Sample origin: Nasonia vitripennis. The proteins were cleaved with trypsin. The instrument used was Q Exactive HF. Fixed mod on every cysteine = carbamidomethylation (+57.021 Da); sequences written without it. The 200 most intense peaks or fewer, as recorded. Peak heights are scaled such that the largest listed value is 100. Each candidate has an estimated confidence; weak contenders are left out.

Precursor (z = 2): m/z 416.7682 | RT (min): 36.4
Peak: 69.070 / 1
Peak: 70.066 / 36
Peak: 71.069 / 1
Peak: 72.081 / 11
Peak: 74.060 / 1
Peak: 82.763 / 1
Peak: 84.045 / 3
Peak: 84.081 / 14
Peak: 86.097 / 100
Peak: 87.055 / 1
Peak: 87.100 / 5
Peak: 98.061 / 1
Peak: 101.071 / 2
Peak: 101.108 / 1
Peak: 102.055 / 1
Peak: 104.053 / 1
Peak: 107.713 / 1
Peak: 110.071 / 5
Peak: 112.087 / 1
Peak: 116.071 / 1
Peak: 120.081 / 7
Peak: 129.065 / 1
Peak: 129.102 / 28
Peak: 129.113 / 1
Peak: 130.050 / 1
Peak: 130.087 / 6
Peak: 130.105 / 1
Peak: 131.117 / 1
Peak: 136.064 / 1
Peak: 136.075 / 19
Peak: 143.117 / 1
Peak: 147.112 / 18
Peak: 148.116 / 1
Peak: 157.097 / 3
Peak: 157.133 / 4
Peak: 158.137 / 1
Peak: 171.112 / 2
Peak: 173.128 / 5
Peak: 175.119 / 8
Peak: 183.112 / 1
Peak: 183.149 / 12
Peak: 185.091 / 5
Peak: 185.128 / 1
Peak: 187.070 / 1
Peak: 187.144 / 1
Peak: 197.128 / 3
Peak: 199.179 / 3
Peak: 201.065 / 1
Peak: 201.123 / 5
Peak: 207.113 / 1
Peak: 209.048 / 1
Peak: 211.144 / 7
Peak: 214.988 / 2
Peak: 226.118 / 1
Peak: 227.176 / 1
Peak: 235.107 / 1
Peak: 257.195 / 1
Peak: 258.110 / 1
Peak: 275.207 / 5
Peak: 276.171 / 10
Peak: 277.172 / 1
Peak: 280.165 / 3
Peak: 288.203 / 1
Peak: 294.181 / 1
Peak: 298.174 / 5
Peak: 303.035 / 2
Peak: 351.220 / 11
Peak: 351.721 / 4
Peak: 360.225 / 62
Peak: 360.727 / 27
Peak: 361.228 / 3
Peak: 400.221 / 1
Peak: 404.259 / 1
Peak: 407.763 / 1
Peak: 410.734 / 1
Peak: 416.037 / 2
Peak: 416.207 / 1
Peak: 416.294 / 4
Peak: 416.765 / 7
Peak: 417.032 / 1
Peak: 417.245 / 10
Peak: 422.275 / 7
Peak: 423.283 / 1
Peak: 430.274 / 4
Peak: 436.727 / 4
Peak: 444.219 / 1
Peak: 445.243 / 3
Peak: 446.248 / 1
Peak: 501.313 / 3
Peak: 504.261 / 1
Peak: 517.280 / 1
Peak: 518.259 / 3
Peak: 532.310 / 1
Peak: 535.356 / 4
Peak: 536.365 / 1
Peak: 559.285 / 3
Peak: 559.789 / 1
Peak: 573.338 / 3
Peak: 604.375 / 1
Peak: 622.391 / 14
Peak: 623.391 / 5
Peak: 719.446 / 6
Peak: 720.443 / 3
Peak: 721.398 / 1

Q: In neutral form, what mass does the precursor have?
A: By the relation M = (m/z − 1.00728) × 2, M is 831.522 Da.

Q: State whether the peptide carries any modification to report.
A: Nope.

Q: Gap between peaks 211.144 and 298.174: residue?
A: Here the gap is 87.030, a match for serine (S) with its residue mass of 87.032.

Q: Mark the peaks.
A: 147.112 -> y1+ +K | 275.207 -> y2+ +K | 422.275 -> y3+ +F | 535.356 -> y4+ +I | 622.391 -> y5+ +S | 719.446 -> y6+ +P | 360.225 -> y6++ | 211.144 -> b2+ +LP | 298.174 -> b3+ +S | 129.102 -> y1-H2O+ | 130.087 -> y1-NH3+ | 257.195 -> y2-H2O+ | 604.375 -> y5-H2O+ | 351.220 -> y6-H2O++ | 280.165 -> b3-H2O+ | 183.149 -> a2+ | 407.763 -> parent-H2O++ | 416.765 -> parent++ | 157.097 -> int. PS-CO | 173.128 -> int. SI-CO | 183.112 -> int. SI-H2O | 185.091 -> int. PS | 201.123 -> int. SI | 276.171 -> int. FK | 445.243 -> int. PSIF | 573.338 -> int. PSIFK | 70.066 -> imm(P) | 84.081 -> imm(K-NH3) | 86.097 -> imm(L/I) | 101.108 -> imm(K) | 120.081 -> imm(F) | 71.069 -> imm(P) 13C | 87.100 -> imm(L/I) 13C | 148.116 -> y1+ 13C | 277.172 -> int. FK 13C | 351.721 -> y6-H2O++ 13C | 360.727 -> y6++ 13C | 361.228 -> y6++ 13C2 | 423.283 -> y3+ 13C | 446.248 -> int. PSIF 13C | 536.365 -> y4+ 13C | 623.391 -> y5+ 13C

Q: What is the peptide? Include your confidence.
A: LPSIFKK, confident

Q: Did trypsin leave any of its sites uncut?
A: Uncut after K6; total 1.